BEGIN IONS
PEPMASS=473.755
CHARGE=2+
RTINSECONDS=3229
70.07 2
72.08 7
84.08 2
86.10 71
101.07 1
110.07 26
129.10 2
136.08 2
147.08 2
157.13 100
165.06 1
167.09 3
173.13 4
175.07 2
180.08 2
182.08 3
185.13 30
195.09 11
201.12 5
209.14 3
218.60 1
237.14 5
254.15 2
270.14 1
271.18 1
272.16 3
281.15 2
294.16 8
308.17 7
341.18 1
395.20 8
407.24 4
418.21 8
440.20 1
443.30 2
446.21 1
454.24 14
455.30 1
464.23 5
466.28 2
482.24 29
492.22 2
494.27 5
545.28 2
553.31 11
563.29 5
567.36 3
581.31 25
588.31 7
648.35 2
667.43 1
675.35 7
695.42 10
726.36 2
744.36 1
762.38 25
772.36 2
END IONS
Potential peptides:
1. ALSSLGHVY	almost certain
PTMs: none; Calculated mass: 945.4920 Da; Explained intensity: 72%; Cleavages seen: 6 of 8; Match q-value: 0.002; Protein match: Tetratricopeptide repeat protein 28 (TTC28, Q96AY4); Location: 316-324; Precursor neutral mass: 945.495 Da; Order not fixed by the main ion series: A1-L2, L5-G6
Ion assignments:
  182.08 y1
  281.15 y2
  418.21 y3
  588.31 y5
  675.35 y6
  762.38 y7
  185.13 b2
  272.16 b3
  254.15 b3-H2O
  341.18 b4-H2O
  648.35 b7-H2O
  157.13 a2
  147.08 internal-SS-CO
  167.09 internal-GH-CO
  173.13 internal-LS-CO
  175.07 internal-SS
  195.09 internal-GH
  201.12 internal-LS
  209.14 internal-HV-CO
  237.14 internal-HV
  294.16 internal-GHV
  308.17 internal-LGH
  395.20 internal-SLGH
  407.24 internal-LGHV
  72.08 immonium V
  86.10 immonium L/I
  110.07 immonium H
  136.08 immonium Y

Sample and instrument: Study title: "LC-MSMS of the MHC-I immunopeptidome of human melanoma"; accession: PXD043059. Organism(s): Homo sapiens. Experimental condition: extract: MHC class I immunoprecipitated peptides. The analysis was done without digesting the sample with a protease. Measured on orbitrap.